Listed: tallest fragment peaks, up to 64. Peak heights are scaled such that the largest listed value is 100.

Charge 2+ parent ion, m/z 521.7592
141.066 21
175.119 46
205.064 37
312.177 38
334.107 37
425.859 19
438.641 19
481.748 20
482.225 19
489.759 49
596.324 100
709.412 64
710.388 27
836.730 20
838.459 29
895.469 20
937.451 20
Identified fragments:
b2-CH4SO 141.066
y1 175.119
b2 205.064
y2 312.177
b3 334.107
p-CH4SO^2 489.759
y5 596.324
y6 709.412
y7 838.459
y8 895.469
Proposed peptide: M[Oxidation]GELGQVHR
ID confidence: near certain
Modifications: oxidation on M1
Chemical formula: C42H71N15O14S
Precursor mass error: +1.2 ppm
Backbone bonds with an ion: 6 of 8
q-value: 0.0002
Organism: Eubacterium maltosivorans
Stretches of unproven order: G5-V7

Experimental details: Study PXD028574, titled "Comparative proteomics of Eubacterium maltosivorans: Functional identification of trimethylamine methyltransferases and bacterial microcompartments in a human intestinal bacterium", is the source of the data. Biological source: Eubacterium maltosivorans. The sample: material: cells; medium: basal medium with 2.5 g/L peptone and 2.5 g/L yeast extract; time: late exponential phase. The proteins underwent trypsin digestion. Instrument and fragmentation method: Orbitrap Exploris 480, HCD.